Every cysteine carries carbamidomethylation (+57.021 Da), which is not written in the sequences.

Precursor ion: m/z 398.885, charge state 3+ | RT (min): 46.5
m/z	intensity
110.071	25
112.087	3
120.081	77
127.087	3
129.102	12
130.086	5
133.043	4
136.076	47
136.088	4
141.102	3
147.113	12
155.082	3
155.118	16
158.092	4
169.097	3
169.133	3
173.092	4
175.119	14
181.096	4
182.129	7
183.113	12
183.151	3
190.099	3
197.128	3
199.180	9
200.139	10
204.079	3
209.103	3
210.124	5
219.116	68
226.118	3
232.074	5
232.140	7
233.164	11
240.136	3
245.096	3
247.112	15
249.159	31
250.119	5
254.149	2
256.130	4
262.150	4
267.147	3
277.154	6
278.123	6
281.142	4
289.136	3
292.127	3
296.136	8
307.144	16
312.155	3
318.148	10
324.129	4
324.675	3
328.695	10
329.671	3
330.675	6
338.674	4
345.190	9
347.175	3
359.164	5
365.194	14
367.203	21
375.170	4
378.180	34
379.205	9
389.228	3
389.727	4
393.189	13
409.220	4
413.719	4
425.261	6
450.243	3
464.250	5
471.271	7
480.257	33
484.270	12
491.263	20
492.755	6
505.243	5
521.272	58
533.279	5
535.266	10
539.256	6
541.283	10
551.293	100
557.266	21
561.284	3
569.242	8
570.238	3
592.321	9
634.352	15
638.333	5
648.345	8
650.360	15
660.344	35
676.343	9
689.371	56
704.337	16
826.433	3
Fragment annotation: {"y1+": 175.119, "y3+": 450.243, "y5+": 592.321, "y6+": 689.371, "y6++": 345.190, "y7+": 826.433, "y7++": 413.719, "y9++": 492.755, "y10++": 541.283, "y1-NH3+": 158.092, "a2+": 183.151, "imm(H)": 110.071, "imm(R-NH3)": 112.087, "imm(F)": 120.081}
Best candidate: LPSAHPAAQFR (confidence 99%)
Modifications: none | Theoretical neutral mass: 1193.6305 Da | Backbone bonds with an ion: 7 of 10 | Protein match: Desulfurization/monoxygenase (pRL90300, Q1M8E2) | Residues: 441-451 | Organism: Rhizobium johnstonii | Order not shown by the fragments: S3-A4, Q9-F10
Probably co-isolated: SDRPTFIACK (3+), giving y1+ 147.113, y2+ 307.144, y3+ 378.180, y4+ 491.263, b5+ 557.266, y5+ 638.333, b6+ 704.337

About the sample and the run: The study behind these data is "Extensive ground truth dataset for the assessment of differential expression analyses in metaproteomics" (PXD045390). Proteins were subjected to digestion with trypsin. Which instrument and fragmentation? Orbitrap Exploris 480 and HCD.